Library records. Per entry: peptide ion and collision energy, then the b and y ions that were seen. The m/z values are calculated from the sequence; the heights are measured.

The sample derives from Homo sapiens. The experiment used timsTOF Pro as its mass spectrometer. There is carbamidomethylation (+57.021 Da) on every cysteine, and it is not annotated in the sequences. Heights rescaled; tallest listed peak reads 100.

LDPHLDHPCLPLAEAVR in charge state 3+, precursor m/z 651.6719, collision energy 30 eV
pico 463.230 intens. 23 (b4)
pico 474.267 intens. 44 (y4)
pico 543.245 intens. 100 (b9++)
pico 545.304 intens. 49 (y5)
pico 563.308 intens. 50 (y10++)
pico 599.787 intens. 41 (b10++)
pico 631.837 intens. 52 (y11++)
pico 658.388 intens. 30 (y6)
pico 745.893 intens. 45 (y13++)
pico 755.441 intens. 74 (y7)
pico 814.422 intens. 52 (y14++)
pico 828.400 intens. 60 (b7)
pico 862.949 intens. 33 (y15++)
pico 868.525 intens. 9 (y8)
pico 1085.483 intens. 28 (b9)
pico 1125.609 intens. 34 (y10)

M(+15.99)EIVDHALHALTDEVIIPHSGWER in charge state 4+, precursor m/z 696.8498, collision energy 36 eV
pico 277.085 intens. 18 (b2)
pico 371.165 intens. 39 (b6++)
pico 386.180 intens. 33 (y6++)
pico 390.169 intens. 25 (b3)
pico 406.684 intens. 6 (b7++)
pico 434.707 intens. 24 (y7++)
pico 489.238 intens. 32 (b4)
pico 490.241 intens. 25 (y3)
pico 491.249 intens. 20 (y8++)
pico 531.755 intens. 73 (b9++)
pico 547.262 intens. 36 (y4)
pico 567.274 intens. 31 (b10++)
pico 597.325 intens. 30 (y10++)
pico 604.265 intens. 10 (b5)
pico 623.816 intens. 26 (b11++)
pico 634.294 intens. 23 (y5)
pico 674.340 intens. 65 (b12++)
pico 719.360 intens. 17 (y12++)
pico 731.853 intens. 27 (b13++)
pico 741.324 intens. 26 (b6)
pico 771.353 intens. 41 (y6)
pico 796.375 intens. 48 (b14++)
pico 812.361 intens. 13 (b7)
pico 845.909 intens. 34 (b15++)
pico 861.944 intens. 15 (y15++)
pico 868.406 intens. 100 (y7)
pico 902.451 intens. 25 (b16++)
pico 925.445 intens. 30 (b8)
pico 981.490 intens. 8 (y8)
pico 987.016 intens. 22 (y17++)
pico 1062.504 intens. 6 (b9)
pico 1094.574 intens. 16 (y9)
pico 1133.541 intens. 32 (b10)

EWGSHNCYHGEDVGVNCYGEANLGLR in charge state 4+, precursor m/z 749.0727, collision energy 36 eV
pico 288.203 intens. 83 (y2)
pico 316.129 intens. 26 (b2)
pico 458.309 intens. 89 (y4)
pico 572.352 intens. 60 (y5)
pico 576.777 intens. 60 (y10++)
pico 614.733 intens. 83 (b10++)
pico 643.389 intens. 69 (y6)
pico 679.254 intens. 71 (b11++)
pico 736.768 intens. 60 (b12++)
pico 761.378 intens. 52 (y14++)
pico 772.431 intens. 46 (y7)
pico 786.302 intens. 13 (b13++)
pico 814.813 intens. 97 (b14++)
pico 829.453 intens. 100 (y8)
pico 864.347 intens. 53 (b15++)
pico 921.368 intens. 79 (b16++)
pico 992.516 intens. 26 (y9)
pico 1001.384 intens. 50 (b17++)
pico 1111.426 intens. 68 (b19++)
pico 1152.547 intens. 6 (y10)
pico 1171.437 intens. 56 (b9)
pico 1175.948 intens. 39 (b20++)
pico 1228.459 intens. 61 (b10)

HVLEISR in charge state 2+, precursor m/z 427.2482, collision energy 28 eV
pico 262.151 intens. 28 (y2)
pico 350.219 intens. 6 (b3)
pico 375.235 intens. 31 (y3)
pico 479.261 intens. 9 (b4)
pico 504.278 intens. 20 (y4)
pico 617.362 intens. 100 (y5)
pico 716.430 intens. 32 (y6)

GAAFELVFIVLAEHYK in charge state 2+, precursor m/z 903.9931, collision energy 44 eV
pico 347.171 intens. 38 (b4)
pico 447.235 intens. 18 (y3)
pico 476.214 intens. 41 (b5)
pico 576.278 intens. 39 (y4)
pico 589.298 intens. 28 (b6)
pico 647.315 intens. 64 (y5)
pico 688.366 intens. 9 (b7)
pico 760.399 intens. 91 (y6)
pico 835.435 intens. 25 (b8)
pico 859.467 intens. 100 (y7)
pico 948.519 intens. 25 (b9)
pico 972.551 intens. 30 (y8)
pico 1047.587 intens. 25 (b10)
pico 1119.620 intens. 65 (y9)
pico 1160.671 intens. 31 (b11)
pico 1218.688 intens. 25 (y10)
pico 1331.772 intens. 18 (y11)
pico 1460.815 intens. 31 (y12)